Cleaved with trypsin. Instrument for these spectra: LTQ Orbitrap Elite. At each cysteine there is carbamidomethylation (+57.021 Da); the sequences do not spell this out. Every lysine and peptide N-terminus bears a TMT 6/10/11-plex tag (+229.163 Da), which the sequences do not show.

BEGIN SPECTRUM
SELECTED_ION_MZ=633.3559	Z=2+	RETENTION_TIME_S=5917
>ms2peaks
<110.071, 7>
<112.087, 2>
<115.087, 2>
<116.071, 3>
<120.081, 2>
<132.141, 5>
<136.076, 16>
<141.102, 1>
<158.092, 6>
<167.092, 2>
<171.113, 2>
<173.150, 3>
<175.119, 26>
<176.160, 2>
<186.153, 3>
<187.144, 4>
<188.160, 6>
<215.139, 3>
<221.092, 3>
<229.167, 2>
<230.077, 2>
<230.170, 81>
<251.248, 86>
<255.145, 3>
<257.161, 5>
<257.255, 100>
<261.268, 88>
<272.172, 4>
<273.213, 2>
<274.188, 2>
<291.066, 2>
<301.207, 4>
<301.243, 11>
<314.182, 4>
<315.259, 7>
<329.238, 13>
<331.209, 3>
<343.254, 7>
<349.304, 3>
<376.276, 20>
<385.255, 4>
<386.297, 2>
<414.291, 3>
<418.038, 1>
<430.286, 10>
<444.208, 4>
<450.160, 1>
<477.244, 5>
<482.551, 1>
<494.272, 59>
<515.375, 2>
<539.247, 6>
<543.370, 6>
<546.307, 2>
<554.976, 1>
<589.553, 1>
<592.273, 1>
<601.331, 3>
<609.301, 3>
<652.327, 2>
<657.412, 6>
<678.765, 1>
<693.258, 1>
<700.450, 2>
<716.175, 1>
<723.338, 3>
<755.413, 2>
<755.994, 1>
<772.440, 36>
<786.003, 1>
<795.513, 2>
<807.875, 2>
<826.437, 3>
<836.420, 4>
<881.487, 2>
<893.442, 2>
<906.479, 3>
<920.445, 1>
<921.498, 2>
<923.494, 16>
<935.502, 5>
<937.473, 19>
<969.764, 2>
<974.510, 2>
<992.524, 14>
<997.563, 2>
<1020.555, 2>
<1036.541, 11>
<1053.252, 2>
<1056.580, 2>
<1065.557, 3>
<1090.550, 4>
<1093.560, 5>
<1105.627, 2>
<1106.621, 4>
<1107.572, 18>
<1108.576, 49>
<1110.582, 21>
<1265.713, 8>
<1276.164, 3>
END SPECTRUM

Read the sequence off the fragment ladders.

The 2+ precursor at m/z 633.3559 corresponds to a neutral mass of 1264.697 Da.

y ladder from the C-terminus, baseline water + proton = 19.018:
y1 175.119: +156.101 = R
y2 274.188: +99.069 = V
y3 331.209: +57.021 = G
y4 494.272: +163.063 = Y
y5 609.301: +115.029 = D
y6 723.338: +114.037 = N
y7 836.420: +113.082 = L/I
y8 937.473: +101.053 = T
What remains between the final y ion and the whole peptide (MH+)? 328.23 = V with the terminal +229.16

Start at 1.007 (a proton) and follow the b series from the N-terminus:
b1 329.238: +328.231 = V with the terminal +229.16
b2 430.286: +101.048 = T
b3 543.370: +113.084 = L/I
b4 657.412: +114.042 = N
b5 772.440: +115.028 = D
b6 935.502: +163.062 = Y
b7 992.524: +57.022 = G
Delta (MH+ - H2O - last b): 255.17 = a gap that may be R + V (this step gives no order)

The spectrum matches VTINDYGVR, whose calculated mass is 1264.698 Da. Caveat: nothing in these steps tells L from I.

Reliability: very high
Fragment matches:
  112.087 Imm-R-NH3
  136.076 Imm-Y
  158.092 y(1)-NH3
  175.119 y(1)
  230.170 intact tag
  257.161 y(2)-NH3
  274.188 y(2)
  301.243 a(1)
  314.182 y(3)-NH3
  329.238 b(1)
  331.209 y(3)
  430.286 b(2)
  444.208 TIND internal
  450.160 NDYG internal
  477.244 y(4)-NH3
  494.272 y(4)
  515.375 a(3)
  543.370 b(3)
  592.273 y(5)-NH3
  609.301 y(5)
  657.412 b(4)
  723.338 y(6)
  755.413 b(5)-NH3
  772.440 b(5)
  836.420 y(7)
  920.445 y(8)-NH3
  935.502 b(6)
  937.473 y(8)
  974.510 b(7)-H2O
  992.524 b(7)